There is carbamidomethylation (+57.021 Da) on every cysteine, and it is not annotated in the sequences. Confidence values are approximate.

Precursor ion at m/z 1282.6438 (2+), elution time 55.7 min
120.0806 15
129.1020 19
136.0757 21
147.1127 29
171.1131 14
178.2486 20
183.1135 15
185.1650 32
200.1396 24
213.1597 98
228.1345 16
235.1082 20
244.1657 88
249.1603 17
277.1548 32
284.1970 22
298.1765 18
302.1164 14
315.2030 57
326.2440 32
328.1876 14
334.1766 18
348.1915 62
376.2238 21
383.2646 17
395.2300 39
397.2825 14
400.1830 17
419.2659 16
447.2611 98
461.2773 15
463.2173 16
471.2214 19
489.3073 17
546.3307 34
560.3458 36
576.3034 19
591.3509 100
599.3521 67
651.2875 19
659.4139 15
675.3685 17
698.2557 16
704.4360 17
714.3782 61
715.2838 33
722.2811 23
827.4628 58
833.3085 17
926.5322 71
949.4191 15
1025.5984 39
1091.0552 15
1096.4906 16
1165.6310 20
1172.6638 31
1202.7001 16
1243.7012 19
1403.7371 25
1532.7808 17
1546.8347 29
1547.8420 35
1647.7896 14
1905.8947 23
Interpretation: IVIYAVEEDECAFVVIDGNIAPK [fairly confident, 90%]
Modifications: only the fixed ones; Formula: C116H182N26O37S; Calculated monoisotopic mass: 2563.2880 Da; Matched intensity: 66%; Cleavages seen: 17 of 22
Peak labels: 120.0806 -> immonium F; 129.1020 -> y1-H2O; 136.0757 -> immonium Y; 147.1127 -> y1; 171.1131 -> int. AV; 185.1650 -> a2; 200.1396 -> int. NI-CO; 213.1597 -> b2; 228.1345 -> int. NI; 235.1082 -> int. YA; 244.1657 -> y2; 249.1603 -> int. IY-CO; 277.1548 -> int. IY; 298.1765 -> y3-NH3; 315.2030 -> y3; 326.2440 -> b3; 328.1876 -> int. VID; 334.1766 -> int. YAV; 348.1915 -> int. IYA; 376.2238 -> int. VIY; 400.1830 -> int. IDGN; 447.2611 -> int. VIYA; 463.2173 -> int. YAVE; 489.3073 -> b4; 560.3458 -> b5; 599.3521 -> y6; 659.4139 -> b6; 714.3782 -> y7; 827.4628 -> y8; 926.5322 -> y9; 1025.5984 -> y10; 1172.6638 -> y11; 1243.7012 -> y12; 1403.7371 -> y13; 1532.7808 -> y14; 1905.8947 -> y17

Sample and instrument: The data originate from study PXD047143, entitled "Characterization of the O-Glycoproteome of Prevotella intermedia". Biological source: Prevotella intermedia ATCC 25611 = DSM 20706. Enzyme: trypsin. Mass spectrometer: Orbitrap Fusion Lumos.